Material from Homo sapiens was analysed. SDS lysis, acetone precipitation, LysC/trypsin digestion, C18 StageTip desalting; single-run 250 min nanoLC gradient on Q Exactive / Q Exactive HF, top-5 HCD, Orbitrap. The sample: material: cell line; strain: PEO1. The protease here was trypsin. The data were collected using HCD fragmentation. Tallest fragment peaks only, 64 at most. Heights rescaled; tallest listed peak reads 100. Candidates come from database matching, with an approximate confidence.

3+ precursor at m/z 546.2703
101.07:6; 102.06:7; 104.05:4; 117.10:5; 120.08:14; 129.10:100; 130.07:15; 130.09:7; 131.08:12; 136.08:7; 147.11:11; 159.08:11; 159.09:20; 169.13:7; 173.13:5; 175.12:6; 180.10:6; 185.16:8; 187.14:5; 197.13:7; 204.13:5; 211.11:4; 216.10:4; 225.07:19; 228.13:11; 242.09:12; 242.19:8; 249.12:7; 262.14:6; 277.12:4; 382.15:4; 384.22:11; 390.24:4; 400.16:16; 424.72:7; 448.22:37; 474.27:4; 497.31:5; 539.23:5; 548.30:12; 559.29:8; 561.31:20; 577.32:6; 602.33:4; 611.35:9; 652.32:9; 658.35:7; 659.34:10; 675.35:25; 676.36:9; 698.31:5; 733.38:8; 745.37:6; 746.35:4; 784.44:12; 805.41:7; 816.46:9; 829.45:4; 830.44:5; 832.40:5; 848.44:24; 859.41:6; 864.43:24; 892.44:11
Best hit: KLGEMWSEQSAKDK (confidence 99%)
Calculated mass: 1635.7927 Da
Source protein: High mobility group protein B2 (HMGB2, P26583)
Location: 128-141
Species: Homo sapiens
Neutral mass: 1635.789 Da
Stretches of unproven order: K1-L2, G3-M5, S10-A11
Fragment assignments:
* 101.07 = imm(Q)
* 102.06 = imm(E)
* 104.05 = imm(M)
* 129.10 = y1-H2O
* 130.09 = y1-NH3
* 147.11 = y1
* 159.09 = imm(W)
* 242.19 = b2
* 262.14 = y2
* 390.24 = y3
* 548.30 = y5
* 559.29 = b5
* 658.35 = y6-H2O
* 659.34 = y6-NH3
* 676.36 = y6
* 698.31 = y12++
* 745.37 = b6
* 805.41 = y7
* 832.40 = b7
* 892.44 = y8